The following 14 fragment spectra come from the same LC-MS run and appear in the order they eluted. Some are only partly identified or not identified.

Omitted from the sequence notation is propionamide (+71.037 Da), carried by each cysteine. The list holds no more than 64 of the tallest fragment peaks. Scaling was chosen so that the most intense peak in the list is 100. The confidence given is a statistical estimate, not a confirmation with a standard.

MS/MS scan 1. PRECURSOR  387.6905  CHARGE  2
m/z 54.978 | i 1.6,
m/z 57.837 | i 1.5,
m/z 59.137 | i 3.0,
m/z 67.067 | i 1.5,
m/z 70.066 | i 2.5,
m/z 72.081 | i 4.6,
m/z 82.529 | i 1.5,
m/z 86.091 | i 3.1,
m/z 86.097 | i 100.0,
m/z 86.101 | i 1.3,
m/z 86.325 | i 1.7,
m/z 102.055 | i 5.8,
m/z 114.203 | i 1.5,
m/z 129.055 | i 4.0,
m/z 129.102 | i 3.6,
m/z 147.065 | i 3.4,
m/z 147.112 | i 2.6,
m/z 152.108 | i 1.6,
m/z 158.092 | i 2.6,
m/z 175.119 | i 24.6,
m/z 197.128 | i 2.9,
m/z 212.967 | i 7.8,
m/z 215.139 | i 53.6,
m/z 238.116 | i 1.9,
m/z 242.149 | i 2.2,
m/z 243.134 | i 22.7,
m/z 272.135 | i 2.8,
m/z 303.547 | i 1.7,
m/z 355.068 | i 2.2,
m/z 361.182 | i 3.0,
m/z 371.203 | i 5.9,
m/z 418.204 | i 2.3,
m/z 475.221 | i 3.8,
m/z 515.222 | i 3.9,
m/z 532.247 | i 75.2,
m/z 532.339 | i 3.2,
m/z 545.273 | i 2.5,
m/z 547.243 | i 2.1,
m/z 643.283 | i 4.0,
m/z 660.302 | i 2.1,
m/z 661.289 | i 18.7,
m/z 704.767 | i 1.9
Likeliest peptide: LEGGGGER 99%
Error: -0.4 ppm
Matched intensity: 81%
Cleavages seen: 6 of 7
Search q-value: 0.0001
Order not shown by the fragments: G6-E7
Fragment ions: 86.097 = imm. L/I; 102.055 = imm. E; 158.092 = y(1)-17; 175.119 = y(1); 215.139 = a(2); 238.116 = y(5)^2+; 243.134 = b(2); 361.182 = y(3); 418.204 = y(4); 475.221 = y(5); 515.222 = y(6)-17; 532.247 = y(6); 643.283 = y(7)-18; 661.289 = y(7)

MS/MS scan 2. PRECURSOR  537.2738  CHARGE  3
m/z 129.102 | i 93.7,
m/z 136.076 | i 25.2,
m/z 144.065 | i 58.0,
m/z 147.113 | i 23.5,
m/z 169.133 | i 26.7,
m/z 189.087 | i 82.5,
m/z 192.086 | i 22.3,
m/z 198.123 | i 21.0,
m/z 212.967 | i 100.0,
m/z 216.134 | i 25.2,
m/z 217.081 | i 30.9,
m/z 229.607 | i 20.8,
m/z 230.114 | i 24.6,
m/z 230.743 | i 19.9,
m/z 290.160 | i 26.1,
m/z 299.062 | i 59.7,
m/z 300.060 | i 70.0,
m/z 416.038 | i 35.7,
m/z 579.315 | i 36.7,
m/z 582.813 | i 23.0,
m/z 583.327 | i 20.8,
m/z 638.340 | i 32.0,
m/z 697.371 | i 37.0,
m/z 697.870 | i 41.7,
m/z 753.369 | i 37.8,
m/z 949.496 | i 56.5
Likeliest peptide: DTTQSKPVSSPFSTK 90%
Error: +0.0 ppm
Matched intensity: 47%
Cleavages seen: 6 of 14
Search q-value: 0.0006
Order not shown by the fragments: D1-T2, T3-Q4, S5-K6, P7-V8, P11-T14
Fragment ions: 129.102 = y(1)-18; 147.113 = y(1); 189.087 = a(2); 217.081 = b(2); 290.160 = y(5)^2+; 579.315 = y(5); 582.813 = y(11)^2+; 697.371 = y(13)^2+; 697.870 = y(13)^2+ 13C; 753.369 = y(7); 949.496 = y(9)

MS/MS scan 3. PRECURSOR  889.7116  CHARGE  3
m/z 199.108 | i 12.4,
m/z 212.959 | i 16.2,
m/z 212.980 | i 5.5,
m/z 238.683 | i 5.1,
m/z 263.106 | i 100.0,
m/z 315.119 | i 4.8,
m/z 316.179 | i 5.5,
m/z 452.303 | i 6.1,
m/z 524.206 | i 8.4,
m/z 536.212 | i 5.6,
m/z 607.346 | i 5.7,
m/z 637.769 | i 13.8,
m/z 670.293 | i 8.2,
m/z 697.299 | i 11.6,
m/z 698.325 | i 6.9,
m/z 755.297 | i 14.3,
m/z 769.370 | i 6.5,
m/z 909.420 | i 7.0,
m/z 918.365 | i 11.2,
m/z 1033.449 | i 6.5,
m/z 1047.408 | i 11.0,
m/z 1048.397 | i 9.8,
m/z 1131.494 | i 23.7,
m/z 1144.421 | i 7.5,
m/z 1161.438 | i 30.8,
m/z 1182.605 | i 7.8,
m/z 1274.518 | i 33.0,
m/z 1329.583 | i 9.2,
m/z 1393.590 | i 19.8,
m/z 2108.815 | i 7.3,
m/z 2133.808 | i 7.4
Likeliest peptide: SSEHENAYENIPEEEGKVCSTPM[Oxidation] 90%
Error: +0.7 ppm
Matched intensity: 65%
Cleavages seen: 7 of 22
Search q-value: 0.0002
Order not shown by the fragments: S1-A7, P12-E15, G16-T21, P22-M23
Fragment ions: 199.108 = y(2)-64; 263.106 = y(2); 524.206 = b(9)^2+; 637.769 = b(11)^2+; 697.299 = y(12)^2+; 755.297 = b(7); 909.420 = y(8); 918.365 = b(8); 1047.408 = b(9); 1144.421 = b(10)-17; 1161.438 = b(10); 1274.518 = b(11); 1393.590 = y(12)

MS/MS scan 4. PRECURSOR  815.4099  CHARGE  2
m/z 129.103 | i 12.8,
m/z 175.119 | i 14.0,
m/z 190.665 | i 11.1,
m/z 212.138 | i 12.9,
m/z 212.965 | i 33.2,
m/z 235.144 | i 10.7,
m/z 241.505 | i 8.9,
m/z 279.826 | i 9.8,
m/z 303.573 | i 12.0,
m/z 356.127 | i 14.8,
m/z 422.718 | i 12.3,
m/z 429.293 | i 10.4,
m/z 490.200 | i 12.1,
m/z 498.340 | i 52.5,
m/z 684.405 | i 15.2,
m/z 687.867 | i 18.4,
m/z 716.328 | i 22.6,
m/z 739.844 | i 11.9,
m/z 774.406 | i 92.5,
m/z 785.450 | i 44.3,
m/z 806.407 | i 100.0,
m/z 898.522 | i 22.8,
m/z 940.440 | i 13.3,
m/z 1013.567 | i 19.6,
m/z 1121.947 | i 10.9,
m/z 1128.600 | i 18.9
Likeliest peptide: EPM[Oxidation]KDDITGEPLIR 99%
Error: -1.7 ppm
Matched intensity: 53%
Cleavages seen: 7 of 13
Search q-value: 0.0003
Order not shown by the fragments: E1-K4, G9-E10, P11-I13
Fragment ions: 175.119 = y(1); 356.127 = b(3)-18; 498.340 = y(4); 684.405 = y(6); 716.328 = int. PM[Oxidation]KDDI; 785.450 = y(7); 806.407 = precursor-18^2+; 898.522 = y(8); 1013.567 = y(9); 1128.600 = y(10)

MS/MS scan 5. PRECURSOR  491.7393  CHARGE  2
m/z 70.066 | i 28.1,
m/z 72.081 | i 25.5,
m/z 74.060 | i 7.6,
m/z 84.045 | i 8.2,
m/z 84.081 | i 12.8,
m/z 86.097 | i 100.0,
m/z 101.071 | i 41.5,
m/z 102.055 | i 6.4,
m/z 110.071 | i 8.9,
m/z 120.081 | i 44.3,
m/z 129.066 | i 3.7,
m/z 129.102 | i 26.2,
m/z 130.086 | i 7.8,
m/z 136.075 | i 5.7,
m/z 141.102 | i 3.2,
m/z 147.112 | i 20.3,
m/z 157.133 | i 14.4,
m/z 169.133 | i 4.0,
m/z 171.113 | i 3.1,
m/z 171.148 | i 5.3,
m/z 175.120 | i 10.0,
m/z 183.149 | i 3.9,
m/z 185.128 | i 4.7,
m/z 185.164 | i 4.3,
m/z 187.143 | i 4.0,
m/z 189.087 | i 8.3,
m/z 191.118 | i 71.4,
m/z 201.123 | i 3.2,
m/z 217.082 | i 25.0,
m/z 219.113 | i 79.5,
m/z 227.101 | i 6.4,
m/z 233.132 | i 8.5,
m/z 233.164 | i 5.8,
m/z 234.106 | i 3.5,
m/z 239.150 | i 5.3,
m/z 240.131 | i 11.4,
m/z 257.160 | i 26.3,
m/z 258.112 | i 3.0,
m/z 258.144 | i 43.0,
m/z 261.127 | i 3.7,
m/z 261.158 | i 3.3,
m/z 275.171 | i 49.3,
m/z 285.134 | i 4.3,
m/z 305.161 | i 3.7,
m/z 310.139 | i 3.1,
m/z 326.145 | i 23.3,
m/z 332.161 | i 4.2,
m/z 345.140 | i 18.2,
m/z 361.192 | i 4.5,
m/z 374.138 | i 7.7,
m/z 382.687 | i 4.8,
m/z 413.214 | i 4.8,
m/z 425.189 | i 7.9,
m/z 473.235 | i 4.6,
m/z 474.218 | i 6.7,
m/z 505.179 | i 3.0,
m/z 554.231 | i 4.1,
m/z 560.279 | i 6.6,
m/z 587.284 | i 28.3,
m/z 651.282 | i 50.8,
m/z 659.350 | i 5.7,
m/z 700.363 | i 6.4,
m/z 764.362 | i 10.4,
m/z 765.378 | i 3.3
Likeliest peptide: AFLPEM[Oxidation]MK 70% / AFLPEMM[Oxidation]K 30%
The peaks do not settle the modification site.
Fragment ions, taking the likeliest candidate: 70.066 = imm. P; 84.045 = imm. E-18; 84.081 = imm. K-17; 86.097 = imm. L/I; 102.055 = imm. E; 120.081 = imm. F; 129.102 = y(1)-18; 130.086 = y(1)-17; 147.112 = y(1); 191.118 = a(2); 219.113 = b(2); 227.101 = int. PE; 233.164 = int. FL-28; 261.127 = y(2)-17; 261.158 = int. FL; 326.145 = y(5)^2+; 361.192 = y(3)-64; 374.138 = int. PEM[Oxidation]; 382.687 = y(6)^2+; 425.189 = y(3); 505.179 = int. PEM[Oxidation]M; 554.231 = y(4); 587.284 = y(5)-64; 651.282 = y(5); 764.362 = y(6)
Likely co-fragmented peptide: M[Oxidation]IAPEGSLVFHEK/3 at m/z 491.92, with 332.161 = b(3); 413.214 = y(3); 560.279 = y(4); 659.350 = y(5)

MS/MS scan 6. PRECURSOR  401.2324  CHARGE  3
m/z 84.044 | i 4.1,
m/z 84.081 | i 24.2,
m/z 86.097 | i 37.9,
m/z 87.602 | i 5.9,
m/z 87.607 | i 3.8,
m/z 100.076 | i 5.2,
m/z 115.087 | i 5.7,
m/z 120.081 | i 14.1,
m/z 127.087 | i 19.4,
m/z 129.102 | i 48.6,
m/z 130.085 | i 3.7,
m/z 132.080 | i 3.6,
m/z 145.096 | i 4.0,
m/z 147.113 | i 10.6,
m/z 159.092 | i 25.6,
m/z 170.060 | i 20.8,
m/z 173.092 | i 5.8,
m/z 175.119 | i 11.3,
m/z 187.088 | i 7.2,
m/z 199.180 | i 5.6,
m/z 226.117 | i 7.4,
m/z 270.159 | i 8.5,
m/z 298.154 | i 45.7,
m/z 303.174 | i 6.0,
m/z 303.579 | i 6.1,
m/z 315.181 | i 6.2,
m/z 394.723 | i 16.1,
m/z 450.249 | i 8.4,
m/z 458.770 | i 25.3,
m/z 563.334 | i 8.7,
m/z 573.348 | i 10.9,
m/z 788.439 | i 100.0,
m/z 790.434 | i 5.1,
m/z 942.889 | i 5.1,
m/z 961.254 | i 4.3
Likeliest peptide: VWKPQLFQR 98%
Error: -1.2 ppm
Matched intensity: 56%
Cleavages seen: 6 of 8
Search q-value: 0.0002
Order not shown by the fragments: V1-W2, P4-Q5
Fragment ions: 84.044 = imm. Q-17; 84.081 = imm. K-17; 86.097 = imm. L/I; 120.081 = imm. F; 159.092 = imm. W; 175.119 = y(1); 226.117 = int. PQ; 303.174 = y(2); 315.181 = int. WK; 394.723 = y(6)^2+; 450.249 = y(3); 458.770 = y(7)^2+; 563.334 = y(4); 788.439 = y(6)

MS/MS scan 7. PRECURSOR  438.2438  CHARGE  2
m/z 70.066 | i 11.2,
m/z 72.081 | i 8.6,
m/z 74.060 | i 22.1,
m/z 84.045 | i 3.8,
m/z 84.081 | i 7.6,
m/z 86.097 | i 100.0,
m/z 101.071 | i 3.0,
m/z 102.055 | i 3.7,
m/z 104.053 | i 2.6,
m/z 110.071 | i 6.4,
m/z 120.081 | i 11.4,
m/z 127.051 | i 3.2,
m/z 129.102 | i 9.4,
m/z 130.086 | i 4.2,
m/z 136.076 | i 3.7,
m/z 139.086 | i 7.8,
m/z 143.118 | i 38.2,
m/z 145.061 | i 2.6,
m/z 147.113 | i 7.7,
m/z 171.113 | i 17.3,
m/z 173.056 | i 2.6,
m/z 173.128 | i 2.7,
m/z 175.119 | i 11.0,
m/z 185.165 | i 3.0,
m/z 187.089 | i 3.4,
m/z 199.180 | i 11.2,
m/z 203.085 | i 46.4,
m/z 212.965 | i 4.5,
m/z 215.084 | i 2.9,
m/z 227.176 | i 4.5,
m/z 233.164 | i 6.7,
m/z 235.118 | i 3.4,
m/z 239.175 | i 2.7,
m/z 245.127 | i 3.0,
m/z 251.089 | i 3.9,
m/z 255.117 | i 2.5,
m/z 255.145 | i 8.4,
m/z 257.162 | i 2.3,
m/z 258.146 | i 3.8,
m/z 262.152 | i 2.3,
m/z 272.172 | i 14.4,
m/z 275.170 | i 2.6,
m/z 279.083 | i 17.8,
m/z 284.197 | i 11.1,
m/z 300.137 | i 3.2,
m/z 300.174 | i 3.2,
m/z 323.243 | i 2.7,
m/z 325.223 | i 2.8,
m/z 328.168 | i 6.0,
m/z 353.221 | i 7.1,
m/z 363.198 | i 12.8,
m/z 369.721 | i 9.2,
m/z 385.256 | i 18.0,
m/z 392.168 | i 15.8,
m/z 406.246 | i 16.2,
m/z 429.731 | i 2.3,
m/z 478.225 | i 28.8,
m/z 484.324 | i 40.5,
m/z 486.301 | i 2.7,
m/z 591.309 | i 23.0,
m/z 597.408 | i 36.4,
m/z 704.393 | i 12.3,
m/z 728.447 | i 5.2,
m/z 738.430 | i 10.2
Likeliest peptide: M[Oxidation]MLVLPR 98%
Error: -4.4 ppm
Matched intensity: 45%
Cleavages seen: 6 of 6
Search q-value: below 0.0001
Order not shown by the fragments: none
Fragment ions: 70.066 = imm. P; 72.081 = imm. V; 86.097 = imm. L/I; 104.053 = imm. M; 175.119 = y(1); 215.084 = b(2)-64; 251.089 = a(2); 255.145 = y(2)-17; 272.172 = y(2); 279.083 = b(2); 328.168 = b(3)-64; 385.256 = y(3); 392.168 = b(3); 406.246 = precursor-64^2+; 429.731 = precursor-17^2+; 484.324 = y(4); 597.408 = y(5); 728.447 = y(6)

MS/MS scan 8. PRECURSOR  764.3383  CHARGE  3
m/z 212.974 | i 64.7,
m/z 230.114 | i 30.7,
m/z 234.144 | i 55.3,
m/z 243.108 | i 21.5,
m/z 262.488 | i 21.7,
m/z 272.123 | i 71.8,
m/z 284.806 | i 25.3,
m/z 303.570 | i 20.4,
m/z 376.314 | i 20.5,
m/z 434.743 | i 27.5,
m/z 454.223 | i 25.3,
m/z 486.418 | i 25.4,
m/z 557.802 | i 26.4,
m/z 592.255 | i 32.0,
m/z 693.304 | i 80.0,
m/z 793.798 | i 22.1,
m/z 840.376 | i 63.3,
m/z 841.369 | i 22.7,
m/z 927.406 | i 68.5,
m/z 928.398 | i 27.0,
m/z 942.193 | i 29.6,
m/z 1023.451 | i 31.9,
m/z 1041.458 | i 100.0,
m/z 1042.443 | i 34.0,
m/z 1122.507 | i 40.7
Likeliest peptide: VDGVTQSSSNFQNSFTDQDSK 90%
Error: -2.4 ppm
Matched intensity: 63%
Cleavages seen: 8 of 20
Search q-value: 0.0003
Order not shown by the fragments: V1-G3, V4-F11, D17-D19, S20-K21
Fragment ions: 230.114 = y(4)-18^2+; 234.144 = y(2); 243.108 = int. QN; 272.123 = b(3); 454.223 = b(5)-18; 592.255 = y(5); 693.304 = y(6); 840.376 = y(7); 927.406 = y(8); 1023.451 = y(9)-18; 1041.458 = y(9); 1122.507 = b(11)

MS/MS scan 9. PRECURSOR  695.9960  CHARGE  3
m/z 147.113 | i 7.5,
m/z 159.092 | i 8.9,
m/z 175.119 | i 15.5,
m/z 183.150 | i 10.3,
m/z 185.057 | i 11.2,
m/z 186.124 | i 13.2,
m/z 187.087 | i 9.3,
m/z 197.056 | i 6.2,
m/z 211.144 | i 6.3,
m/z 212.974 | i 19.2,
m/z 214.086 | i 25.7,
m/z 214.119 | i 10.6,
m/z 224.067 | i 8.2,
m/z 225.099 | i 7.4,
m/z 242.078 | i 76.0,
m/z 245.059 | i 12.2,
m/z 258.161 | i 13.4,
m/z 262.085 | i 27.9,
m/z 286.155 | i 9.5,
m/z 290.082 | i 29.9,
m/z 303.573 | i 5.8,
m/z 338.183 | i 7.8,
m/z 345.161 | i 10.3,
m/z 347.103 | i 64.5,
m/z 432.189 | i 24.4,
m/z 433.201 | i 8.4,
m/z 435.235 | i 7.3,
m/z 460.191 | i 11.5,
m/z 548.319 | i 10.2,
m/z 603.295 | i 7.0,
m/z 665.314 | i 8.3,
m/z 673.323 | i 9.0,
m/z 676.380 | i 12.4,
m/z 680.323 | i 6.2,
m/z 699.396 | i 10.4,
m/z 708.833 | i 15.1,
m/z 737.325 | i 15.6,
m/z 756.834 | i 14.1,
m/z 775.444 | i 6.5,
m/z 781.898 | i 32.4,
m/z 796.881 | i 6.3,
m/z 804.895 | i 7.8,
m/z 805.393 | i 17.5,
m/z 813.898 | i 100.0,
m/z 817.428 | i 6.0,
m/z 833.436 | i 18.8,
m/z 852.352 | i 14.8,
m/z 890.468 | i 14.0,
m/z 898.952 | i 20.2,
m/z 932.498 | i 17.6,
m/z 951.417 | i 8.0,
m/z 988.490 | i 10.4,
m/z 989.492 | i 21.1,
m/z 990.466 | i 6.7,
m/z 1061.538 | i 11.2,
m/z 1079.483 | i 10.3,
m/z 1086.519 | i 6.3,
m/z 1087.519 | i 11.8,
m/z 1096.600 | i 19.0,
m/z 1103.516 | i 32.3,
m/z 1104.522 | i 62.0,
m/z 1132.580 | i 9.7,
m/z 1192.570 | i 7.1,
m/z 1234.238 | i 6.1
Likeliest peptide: DCGIPLSHLQVDGGM[Oxidation]TNNK 99%
Error: +2.0 ppm
Matched intensity: 47%
Cleavages seen: 11 of 18
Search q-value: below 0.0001
Order not shown by the fragments: D1-C2, P5-L6, G13-N18
Fragment ions: 147.113 = y(1); 262.085 = a(2); 290.082 = b(2); 338.183 = int. LSH; 345.161 = int. CGI; 347.103 = b(3); 432.189 = a(4); 435.235 = int. PLSH; 460.191 = b(4); 548.319 = int. PLSHL; 665.314 = y(12)^2+; 673.323 = y(7)-64; 676.380 = int. PLSHLQ; 708.833 = y(13)^2+; 737.325 = y(7); 781.898 = y(15)-64^2+; 804.895 = y(15)-18^2+; 805.393 = y(15)-17^2+; 813.898 = y(15)^2+; 852.352 = y(8); 898.952 = y(17)^2+; 951.417 = y(9); 989.492 = b(9)-18; 1079.483 = y(10); 1192.570 = y(11)

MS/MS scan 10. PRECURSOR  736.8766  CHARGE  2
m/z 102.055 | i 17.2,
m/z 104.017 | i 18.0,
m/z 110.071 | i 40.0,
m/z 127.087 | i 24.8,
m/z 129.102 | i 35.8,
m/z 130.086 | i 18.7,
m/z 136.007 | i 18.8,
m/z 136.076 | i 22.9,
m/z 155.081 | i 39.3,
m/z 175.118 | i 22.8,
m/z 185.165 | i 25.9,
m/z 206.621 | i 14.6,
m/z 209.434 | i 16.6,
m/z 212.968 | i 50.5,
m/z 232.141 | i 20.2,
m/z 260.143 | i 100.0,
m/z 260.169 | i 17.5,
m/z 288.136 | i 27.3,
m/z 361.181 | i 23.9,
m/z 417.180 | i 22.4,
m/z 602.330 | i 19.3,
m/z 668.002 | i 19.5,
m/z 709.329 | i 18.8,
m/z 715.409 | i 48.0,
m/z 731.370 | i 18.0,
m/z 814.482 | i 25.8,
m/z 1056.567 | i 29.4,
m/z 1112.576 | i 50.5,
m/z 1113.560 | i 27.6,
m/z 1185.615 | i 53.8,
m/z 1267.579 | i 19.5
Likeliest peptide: CIENQVLQLEGR 99%
Error: -4.5 ppm
Matched intensity: 51%
Cleavages seen: 8 of 11
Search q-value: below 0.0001
Order not shown by the fragments: C1-I2, N4-Q5, Q8-L9
Fragment ions: 102.055 = imm. E; 175.118 = y(1); 232.141 = y(2); 260.143 = a(2); 288.136 = b(2); 361.181 = y(3); 417.180 = b(3); 602.330 = y(5); 715.409 = y(6); 814.482 = y(7); 1056.567 = y(9); 1112.576 = b(9); 1185.615 = y(10)

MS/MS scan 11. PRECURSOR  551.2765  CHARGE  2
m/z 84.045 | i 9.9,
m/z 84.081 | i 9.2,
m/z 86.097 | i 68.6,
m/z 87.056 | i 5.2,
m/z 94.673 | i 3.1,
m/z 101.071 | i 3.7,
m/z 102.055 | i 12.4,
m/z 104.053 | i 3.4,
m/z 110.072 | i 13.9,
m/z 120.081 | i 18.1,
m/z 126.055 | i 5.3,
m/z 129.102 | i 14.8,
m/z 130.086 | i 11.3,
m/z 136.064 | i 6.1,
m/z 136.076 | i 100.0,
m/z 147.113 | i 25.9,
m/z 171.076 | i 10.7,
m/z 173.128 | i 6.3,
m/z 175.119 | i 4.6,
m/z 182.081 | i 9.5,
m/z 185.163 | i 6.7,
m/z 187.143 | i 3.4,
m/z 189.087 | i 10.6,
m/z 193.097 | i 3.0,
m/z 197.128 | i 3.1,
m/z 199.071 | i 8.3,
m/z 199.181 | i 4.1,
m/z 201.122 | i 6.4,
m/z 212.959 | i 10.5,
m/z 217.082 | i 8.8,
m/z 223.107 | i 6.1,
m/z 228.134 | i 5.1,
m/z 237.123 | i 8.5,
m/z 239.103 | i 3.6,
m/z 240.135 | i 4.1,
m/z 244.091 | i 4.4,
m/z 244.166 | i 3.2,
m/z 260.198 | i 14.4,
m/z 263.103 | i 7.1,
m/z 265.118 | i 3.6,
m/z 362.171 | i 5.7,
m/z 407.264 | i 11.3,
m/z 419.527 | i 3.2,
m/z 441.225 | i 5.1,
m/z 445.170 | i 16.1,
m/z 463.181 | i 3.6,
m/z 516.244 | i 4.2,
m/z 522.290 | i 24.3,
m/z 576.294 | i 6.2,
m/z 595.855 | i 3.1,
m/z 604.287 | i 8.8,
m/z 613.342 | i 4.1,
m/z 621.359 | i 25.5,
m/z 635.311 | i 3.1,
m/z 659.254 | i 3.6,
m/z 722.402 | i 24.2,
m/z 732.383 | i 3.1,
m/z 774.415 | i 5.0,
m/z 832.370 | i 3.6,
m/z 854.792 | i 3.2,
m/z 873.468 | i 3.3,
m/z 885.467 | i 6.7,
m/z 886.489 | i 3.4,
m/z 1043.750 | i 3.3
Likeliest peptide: ESYTVDFIK 99%
Error: -0.5 ppm
Matched intensity: 68%
Cleavages seen: 7 of 8
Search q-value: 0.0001
Order not shown by the fragments: E1-S2
Fragment ions: 84.045 = imm. E-18; 84.081 = imm. K-17; 86.097 = imm. L/I; 102.055 = a(1); 120.081 = imm. F; 129.102 = y(1)-18; 130.086 = y(1)-17; 136.076 = imm. Y; 147.113 = y(1); 173.128 = int. TV-28; 189.087 = a(2); 199.071 = b(2)-18; 201.122 = int. TV; 217.082 = b(2); 237.123 = int. YT-28; 260.198 = y(2); 263.103 = int. DF; 265.118 = int. YT; 362.171 = int. VDF; 407.264 = y(3); 463.181 = b(4)-18; 522.290 = y(4); 621.359 = y(5); 722.402 = y(6); 885.467 = y(7)

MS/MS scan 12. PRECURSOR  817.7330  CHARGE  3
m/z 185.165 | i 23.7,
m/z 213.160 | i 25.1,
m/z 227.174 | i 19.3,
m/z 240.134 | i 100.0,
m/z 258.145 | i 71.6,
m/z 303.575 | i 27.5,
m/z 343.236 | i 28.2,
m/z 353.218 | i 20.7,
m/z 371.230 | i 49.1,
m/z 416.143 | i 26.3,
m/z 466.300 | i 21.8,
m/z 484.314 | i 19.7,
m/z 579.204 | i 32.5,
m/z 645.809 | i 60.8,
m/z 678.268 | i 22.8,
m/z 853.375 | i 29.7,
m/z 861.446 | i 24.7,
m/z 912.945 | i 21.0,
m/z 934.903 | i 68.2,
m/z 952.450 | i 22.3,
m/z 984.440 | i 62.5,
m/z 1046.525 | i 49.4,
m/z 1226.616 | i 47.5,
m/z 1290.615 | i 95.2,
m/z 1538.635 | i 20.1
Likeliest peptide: ASVLIVYGDQDPM[Oxidation]GQTSFEHLK 90%
Error: -0.7 ppm
Matched intensity: 87%
Cleavages seen: 8 of 21
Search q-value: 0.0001
Order not shown by the fragments: A1-V3, G8-D11, P12-M13, G14-Q15, T16-K22
Fragment ions: 185.165 = int. VL-28; 213.160 = int. VL; 227.174 = int. LI; 240.134 = b(3)-18; 258.145 = b(3); 343.236 = a(4); 353.218 = b(4)-18; 371.230 = b(4); 416.143 = int. GDQD; 466.300 = b(5)-18; 484.314 = b(5); 645.809 = y(11)^2+; 853.375 = y(15)^2+; 861.446 = y(7); 934.903 = y(16)^2+; 952.450 = y(17)-64^2+; 984.440 = y(17)^2+; 1046.525 = y(9); 1226.616 = y(11)-64; 1290.615 = y(11)

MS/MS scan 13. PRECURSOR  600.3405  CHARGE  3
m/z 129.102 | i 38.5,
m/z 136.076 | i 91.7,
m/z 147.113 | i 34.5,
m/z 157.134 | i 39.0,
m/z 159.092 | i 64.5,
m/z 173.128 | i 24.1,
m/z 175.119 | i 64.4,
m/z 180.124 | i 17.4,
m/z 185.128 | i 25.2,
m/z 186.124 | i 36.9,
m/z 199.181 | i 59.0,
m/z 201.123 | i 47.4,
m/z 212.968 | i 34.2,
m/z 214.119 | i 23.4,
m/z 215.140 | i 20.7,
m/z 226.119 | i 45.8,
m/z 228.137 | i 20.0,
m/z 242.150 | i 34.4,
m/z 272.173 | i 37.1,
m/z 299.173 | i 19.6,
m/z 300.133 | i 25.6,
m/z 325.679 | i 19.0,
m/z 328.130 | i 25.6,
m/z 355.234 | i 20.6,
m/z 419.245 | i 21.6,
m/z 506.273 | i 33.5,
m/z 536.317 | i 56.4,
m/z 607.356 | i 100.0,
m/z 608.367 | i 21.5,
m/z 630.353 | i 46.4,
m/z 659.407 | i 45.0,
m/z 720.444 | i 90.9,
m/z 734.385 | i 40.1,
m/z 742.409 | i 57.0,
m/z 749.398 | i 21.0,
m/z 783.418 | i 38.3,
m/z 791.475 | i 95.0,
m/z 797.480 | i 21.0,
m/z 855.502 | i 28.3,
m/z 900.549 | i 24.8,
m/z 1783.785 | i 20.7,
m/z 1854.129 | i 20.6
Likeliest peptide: LLQVVDDPQALATFLR 90%
Error: +0.4 ppm
Matched intensity: 32%
Cleavages seen: 7 of 15
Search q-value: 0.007
Order not shown by the fragments: L1-Q3, V4-D7, P8-Q9, T13-L15
Fragment ions: 175.119 = y(1); 199.181 = a(2); 355.234 = b(3); 536.317 = y(4); 607.356 = y(5); 720.444 = y(6); 783.418 = b(7); 791.475 = y(7)

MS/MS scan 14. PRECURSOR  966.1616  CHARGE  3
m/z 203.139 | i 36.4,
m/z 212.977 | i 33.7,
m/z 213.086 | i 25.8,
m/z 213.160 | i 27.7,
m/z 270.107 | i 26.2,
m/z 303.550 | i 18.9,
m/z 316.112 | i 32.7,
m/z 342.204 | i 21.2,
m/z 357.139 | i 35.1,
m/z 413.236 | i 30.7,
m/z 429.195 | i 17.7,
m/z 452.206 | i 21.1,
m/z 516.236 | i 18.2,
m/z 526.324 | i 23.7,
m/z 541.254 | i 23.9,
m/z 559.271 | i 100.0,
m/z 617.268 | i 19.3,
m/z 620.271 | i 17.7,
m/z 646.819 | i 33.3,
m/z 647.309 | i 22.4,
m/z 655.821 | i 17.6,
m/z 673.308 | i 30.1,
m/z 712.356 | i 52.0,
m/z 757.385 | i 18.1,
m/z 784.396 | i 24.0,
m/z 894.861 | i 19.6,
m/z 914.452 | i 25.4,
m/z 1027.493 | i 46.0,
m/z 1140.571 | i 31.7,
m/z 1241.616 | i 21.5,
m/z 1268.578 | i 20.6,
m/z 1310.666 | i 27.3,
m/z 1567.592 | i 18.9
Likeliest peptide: LVEALEENELTSLAEDLLGLANPDGSLA 90%
Error: +1.0 ppm
Matched intensity: 65%
Cleavages seen: 12 of 27
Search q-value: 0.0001
Order not shown by the fragments: L1-V2, N8-E9, S12-L18, G19-A21, P23-S26, L27-A28
Fragment ions: 203.139 = y(2); 213.086 = int. PD; 213.160 = b(2); 270.107 = int. PDG; 316.112 = int. AED; 342.204 = b(3); 357.139 = int. PDGS; 413.236 = b(4); 429.195 = int. LAED; 526.324 = b(5); 541.254 = y(6)-18; 559.271 = y(6); 673.308 = y(7); 784.396 = b(7); 914.452 = y(10); 1027.493 = b(9); 1140.571 = b(10); 1241.616 = b(11); 1310.666 = b(12)-18

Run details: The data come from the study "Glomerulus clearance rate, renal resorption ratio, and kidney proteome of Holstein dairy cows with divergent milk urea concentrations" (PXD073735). The sample is from Bos taurus. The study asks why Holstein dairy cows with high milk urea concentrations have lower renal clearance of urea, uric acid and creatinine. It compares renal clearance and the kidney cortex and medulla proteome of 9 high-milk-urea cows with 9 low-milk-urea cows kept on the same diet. Sample details: strain: German Holstein; material: kidney cortex and medulla; medium: total mixed ration, 15% crude protein. Digestion enzyme: trypsin. Data acquired on Q Exactive HF.